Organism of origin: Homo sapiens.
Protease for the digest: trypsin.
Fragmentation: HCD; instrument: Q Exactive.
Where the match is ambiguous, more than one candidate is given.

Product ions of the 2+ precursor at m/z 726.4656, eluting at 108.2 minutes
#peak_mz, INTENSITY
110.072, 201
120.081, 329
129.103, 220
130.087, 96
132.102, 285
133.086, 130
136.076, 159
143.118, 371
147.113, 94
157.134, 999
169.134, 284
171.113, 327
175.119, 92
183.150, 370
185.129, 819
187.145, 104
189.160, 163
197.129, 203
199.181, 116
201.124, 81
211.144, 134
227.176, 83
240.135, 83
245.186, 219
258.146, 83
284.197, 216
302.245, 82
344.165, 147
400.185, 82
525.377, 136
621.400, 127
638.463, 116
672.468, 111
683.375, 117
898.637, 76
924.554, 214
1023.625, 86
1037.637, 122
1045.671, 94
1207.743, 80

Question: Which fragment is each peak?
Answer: y1 at 132.10, y2 at 245.19, b2 at 185.13, b3 at 284.20, b7 at 683.38, b9 at 924.55, b10 at 1037.64, b12 at 1207.74, y2-H2O at 227.18, a2 at 157.13, internal DGNL at 400.19

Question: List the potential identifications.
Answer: AIVDGNLKLILGLI
Confidence: firm, 99%
Also possible: nothing close

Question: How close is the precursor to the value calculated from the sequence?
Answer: theoretical_mz=726.4634; error=+3.0 ppm.

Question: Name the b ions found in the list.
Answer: b2, b3, b7, b9, b10 and b12.